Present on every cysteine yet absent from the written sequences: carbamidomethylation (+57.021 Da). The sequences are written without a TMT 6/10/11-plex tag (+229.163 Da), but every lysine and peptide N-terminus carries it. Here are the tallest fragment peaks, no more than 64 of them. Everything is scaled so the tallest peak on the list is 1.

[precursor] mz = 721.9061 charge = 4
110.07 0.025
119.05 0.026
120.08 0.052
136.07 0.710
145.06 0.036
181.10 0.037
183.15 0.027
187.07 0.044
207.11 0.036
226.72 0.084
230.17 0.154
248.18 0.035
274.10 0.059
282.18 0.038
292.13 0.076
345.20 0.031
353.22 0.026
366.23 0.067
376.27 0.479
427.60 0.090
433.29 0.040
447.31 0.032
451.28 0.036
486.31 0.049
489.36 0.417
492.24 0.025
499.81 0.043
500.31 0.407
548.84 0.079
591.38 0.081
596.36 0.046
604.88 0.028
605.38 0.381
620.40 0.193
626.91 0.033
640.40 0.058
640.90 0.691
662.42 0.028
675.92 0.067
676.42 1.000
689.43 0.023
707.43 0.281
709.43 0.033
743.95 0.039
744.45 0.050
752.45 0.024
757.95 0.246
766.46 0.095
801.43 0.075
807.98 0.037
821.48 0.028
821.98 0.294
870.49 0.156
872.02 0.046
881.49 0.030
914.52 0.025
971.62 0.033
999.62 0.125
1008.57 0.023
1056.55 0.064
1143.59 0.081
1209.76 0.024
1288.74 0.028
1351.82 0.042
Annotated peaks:
Imm-Y: 136.07
internal SG: 145.06
internal GE: 187.07
whole tag: 230.17
internal SGE: 274.10
internal PIA: 282.18
internal YQ: 292.13
b1: 345.20
internal PIAA: 353.22
y1: 376.27
y2: 489.36
b5 2+: 500.31
b6 2+: 548.84
b7 2+: 605.38
y3: 620.40
b8 2+: 640.90
b9 2+: 676.42
y4-H2O: 689.43
y4: 707.43
b10 2+: 757.95
b11 2+: 821.98
y5: 870.49
a5: 971.62
b5: 999.62
y7: 1056.55
y8: 1143.59
b7: 1209.76
b9: 1351.82
Candidates, best first: {"DKSPLPIAAYQVSGEYSMIK": "99%"}
Error: -2.5 ppm

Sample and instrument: This sample is of Arabidopsis thaliana origin. Sample details: material: whole seedlings. The protease here was trypsin. Instrument: Q Exactive; fragmentation: HCD.